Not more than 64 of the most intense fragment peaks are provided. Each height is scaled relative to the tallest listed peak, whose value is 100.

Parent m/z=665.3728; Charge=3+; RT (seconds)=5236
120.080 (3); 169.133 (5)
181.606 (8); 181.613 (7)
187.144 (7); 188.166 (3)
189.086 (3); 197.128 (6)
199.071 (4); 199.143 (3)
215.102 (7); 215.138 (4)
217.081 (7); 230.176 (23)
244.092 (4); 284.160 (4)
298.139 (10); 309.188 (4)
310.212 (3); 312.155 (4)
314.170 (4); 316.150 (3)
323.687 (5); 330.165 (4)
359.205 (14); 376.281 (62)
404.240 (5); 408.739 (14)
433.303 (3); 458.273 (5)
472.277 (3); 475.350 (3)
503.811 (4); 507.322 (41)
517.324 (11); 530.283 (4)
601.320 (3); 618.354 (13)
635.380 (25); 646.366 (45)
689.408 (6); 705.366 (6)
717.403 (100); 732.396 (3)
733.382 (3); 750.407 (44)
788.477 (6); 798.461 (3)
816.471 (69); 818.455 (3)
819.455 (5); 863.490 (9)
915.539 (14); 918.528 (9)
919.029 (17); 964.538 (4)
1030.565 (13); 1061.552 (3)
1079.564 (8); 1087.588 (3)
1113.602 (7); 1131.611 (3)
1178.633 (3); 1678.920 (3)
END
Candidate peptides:
1) [+229.1629]-SSLEAVVDTLDQMK[+229.1629] (0.99)
Precursor error: +7.9 ppm; Backbone bonds with an ion: 12 of 13; From protein: Peptide chain release factor 2 (prfB, P66024); Location: 61-74; Neutral mass: 1993.097 Da; Order not fixed by the main ion series: S1-S2
Identified fragments:
717.403 b5
816.471 b6
376.281 y1
646.366 b4
750.407 y4
507.322 y2
635.380 y3
915.539 b7
1030.565 b8
618.354 y3-NH3
517.324 b3
298.139 internal VDT-H2O
863.490 y5
1079.564 y7
187.144 internal TL-CO
1113.602 b9-H2O
215.102 internal VD
217.081 internal DT
689.408 a5
788.477 a6
197.128 internal TL-H2O
404.240 b2
330.165 internal SLE
312.155 internal SLE-H2O
244.092 internal DQ
964.538 y6
314.170 internal LEA
215.138 internal TL
199.071 internal DT-H2O
1131.611 b9
316.150 internal VDT
189.086 internal DT-CO
1178.633 y8
733.382 y4-NH3
798.461 b6-H2O
732.396 y4-H2O
1061.552 y7-H2O
199.143 internal VV

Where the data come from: Species of origin: Escherichia coli. Sample conditions: strain: DH5-alpha; material: cell lysate digest; medium: LB broth. Protein cleavage by trypsin. Instrument used: Orbitrap Fusion. Fragmentation used: HCD.